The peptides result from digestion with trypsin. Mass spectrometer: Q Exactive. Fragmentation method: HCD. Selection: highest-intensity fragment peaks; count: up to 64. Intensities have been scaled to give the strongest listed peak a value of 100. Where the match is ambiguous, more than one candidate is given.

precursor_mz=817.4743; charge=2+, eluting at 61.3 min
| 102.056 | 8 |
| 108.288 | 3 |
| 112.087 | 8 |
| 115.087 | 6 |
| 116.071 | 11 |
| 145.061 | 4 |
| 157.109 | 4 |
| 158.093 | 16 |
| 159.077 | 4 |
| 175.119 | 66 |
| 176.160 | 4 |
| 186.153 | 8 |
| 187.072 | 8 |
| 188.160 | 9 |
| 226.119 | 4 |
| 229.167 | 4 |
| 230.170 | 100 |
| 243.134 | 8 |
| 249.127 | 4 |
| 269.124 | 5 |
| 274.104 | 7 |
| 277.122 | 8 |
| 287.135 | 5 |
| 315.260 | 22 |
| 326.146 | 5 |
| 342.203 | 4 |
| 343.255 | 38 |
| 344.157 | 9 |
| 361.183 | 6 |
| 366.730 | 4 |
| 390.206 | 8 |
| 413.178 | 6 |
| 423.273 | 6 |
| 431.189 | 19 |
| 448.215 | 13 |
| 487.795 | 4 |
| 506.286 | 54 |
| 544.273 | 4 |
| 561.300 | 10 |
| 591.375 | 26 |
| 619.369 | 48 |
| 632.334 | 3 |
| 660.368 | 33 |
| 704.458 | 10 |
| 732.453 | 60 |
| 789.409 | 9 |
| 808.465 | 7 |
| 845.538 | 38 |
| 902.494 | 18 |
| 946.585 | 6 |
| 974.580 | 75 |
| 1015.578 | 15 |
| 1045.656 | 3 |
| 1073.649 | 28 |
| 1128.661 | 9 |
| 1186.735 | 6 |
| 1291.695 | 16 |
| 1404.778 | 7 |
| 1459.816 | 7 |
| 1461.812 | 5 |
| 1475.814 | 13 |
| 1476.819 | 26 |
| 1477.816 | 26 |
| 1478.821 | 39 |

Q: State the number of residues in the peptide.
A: 12 residues in total.

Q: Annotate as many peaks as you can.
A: {"102.056": "Imm-E", "112.087": "Imm-R-NH3", "145.061": "internal SG", "157.109": "y1-H2O", "158.093": "y1-NH3", "159.077": "internal GE-CO", "175.119": "y1", "187.072": "internal GE", "230.170": "intact tag", "243.134": "internal LE", "249.127": "internal M[+31.9898]L-CO", "274.104": "internal SGE", "277.122": "internal M[+31.9898]L", "287.135": "y2-NH3", "315.260": "a1", "342.203": "internal LEV", "343.255": "b1", "344.157": "y3-NH3", "361.183": "y3", "390.206": "internal M[+31.9898]LL", "431.189": "y4-NH3", "448.215": "y4", "506.286": "b2", "544.273": "y5-NH3", "561.300": "y5", "591.375": "a3", "619.369": "b3", "660.368": "y6", "704.458": "a4", "732.453": "b4", "789.409": "y7", "808.465": "precursor-H2O++", "845.538": "b5", "902.494": "y8", "946.585": "a6", "974.580": "b6", "1015.578": "y9", "1045.656": "a7", "1073.649": "b7", "1128.661": "y10", "1186.735": "b8", "1291.695": "y11", "1459.816": "b11"}

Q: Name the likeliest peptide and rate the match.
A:
* [+229.1629]-LM[+31.9898]LLLEVISGER | 0.90

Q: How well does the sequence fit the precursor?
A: With a calculated m/z of 817.4734, the error comes to +1.0 ppm.

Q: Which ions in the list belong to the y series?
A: y1, y3, y4, y5, y6, y7, y8, y9, y10 and y11.

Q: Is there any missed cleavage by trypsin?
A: No missed cleavages.

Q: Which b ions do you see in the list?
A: b1, b2, b3, b4, b5, b6, b7, b8 and b11.